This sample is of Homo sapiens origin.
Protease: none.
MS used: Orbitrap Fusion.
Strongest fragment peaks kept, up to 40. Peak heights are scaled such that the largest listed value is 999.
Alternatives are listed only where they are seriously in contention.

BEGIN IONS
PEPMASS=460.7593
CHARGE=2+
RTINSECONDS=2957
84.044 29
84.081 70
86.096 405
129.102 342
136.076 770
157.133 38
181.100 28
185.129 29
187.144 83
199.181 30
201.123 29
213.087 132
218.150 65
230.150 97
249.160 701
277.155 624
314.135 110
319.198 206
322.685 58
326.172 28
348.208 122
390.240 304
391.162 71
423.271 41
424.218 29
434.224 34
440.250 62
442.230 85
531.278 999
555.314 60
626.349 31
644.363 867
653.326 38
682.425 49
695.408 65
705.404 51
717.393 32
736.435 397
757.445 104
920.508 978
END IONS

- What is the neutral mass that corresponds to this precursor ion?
  919.504 Da, calculated as (m/z − 1.00728) × 2.

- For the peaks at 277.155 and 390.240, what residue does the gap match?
  Spacing 113.085 -> leucine or isoleucine (L/I), residue mass 113.084.

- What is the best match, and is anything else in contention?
  YLLPDTKA (almost certain, 99%)

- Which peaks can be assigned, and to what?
  immonium K-17 (84.08); immonium L/I (86.10); immonium Y (136.08); y2-17 (201.12); PD internal (213.09); y2 (218.15); TK internal (230.15); a2 (249.16); b2 (277.16); PDT internal (314.14); y3 (319.20); y6^2+ (322.69); LPD internal (326.17); b3 (390.24); y4 (434.22); PDTK internal (442.23); y5 (531.28); y6-18 (626.35); y6 (644.36); y7 (757.45); precursor (920.51)

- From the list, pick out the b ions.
  b2 and b3.

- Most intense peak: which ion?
  The peak at m/z 531.278 belongs to y5, i.e. the last 5 residues (PDTKA), charge 1+.

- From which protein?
  Endoplasmin (HSP90B1, P14625), residues 727 to 734.